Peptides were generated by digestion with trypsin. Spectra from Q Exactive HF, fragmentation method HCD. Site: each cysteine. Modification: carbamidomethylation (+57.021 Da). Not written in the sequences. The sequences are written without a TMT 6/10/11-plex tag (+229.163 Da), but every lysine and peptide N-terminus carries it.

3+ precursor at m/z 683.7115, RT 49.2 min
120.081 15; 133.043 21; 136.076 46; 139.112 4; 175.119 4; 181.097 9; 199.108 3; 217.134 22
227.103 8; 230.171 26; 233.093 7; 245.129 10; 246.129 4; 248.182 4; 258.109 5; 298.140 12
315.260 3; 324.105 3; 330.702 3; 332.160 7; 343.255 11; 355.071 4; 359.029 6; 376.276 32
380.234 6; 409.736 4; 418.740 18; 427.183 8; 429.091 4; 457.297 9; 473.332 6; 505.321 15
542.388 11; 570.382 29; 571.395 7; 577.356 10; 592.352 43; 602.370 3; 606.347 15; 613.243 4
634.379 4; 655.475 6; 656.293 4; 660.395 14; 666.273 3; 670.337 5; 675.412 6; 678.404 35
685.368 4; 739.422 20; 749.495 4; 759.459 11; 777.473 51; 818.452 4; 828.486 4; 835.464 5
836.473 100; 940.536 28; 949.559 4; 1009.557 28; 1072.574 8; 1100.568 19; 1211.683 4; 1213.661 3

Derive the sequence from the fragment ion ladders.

The precursor ion (m/z 683.7115, charge 3+) has a neutral mass of 2048.113 Da.

We read the y series from the C-terminus, starting from water plus a proton (19.018):
y1 376.276: +357.258 = K(+229.16)
y2 505.321: +129.045 = E
y3 592.352: +87.031 = S
y4 739.422: +147.070 = F
y5 836.473: +97.051 = P
y6 949.559: +113.086 = L/I
Taking the last y ion from MH+ leaves 1099.56 = residues left unassigned

Here is the b series, read from the N-terminus and starting from a proton (1.007):
b1 343.255: +342.248 = L/I with the terminal +229.16
b3 577.356: +234.101 = a gap, perhaps A + Y, or F + S, or H + P
b4 678.404: +101.048 = T
b5 777.473: +99.069 = V
b6 940.536: +163.063 = Y
b7 1100.568: +160.032 = C(+57.02)
b8 1213.661: +113.093 = L/I

Reading, N- to C-terminus: L{234.101}TVYCLPFSEK (unresolved stretches are given as masses). Any L could be I.

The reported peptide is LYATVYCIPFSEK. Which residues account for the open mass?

- YA: calculated 234.100, observed 234.101
Calculated mass 2048.106 Da; observed 2048.113 Da.

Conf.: near certain, 99%
Assigned peaks: 120.081 = immonium F, 133.043 = immonium C(cam), 136.076 = immonium Y, 217.134 = internal PF-CO, 230.171 = cleaved tag, 245.129 = internal PF, 315.260 = a1, 332.160 = internal PFS, 343.255 = b1, 376.276 = y1, 409.736 = y5-H2O^2, 418.740 = y5^2, 505.321 = y2, 577.356 = b3, 592.352 = y3, 660.395 = b4-H2O, 678.404 = b4, 739.422 = y4, 759.459 = b5-H2O, 777.473 = b5, 836.473 = y5, 940.536 = b6, 949.559 = y6, 1072.574 = a7, 1100.568 = b7, 1213.661 = b8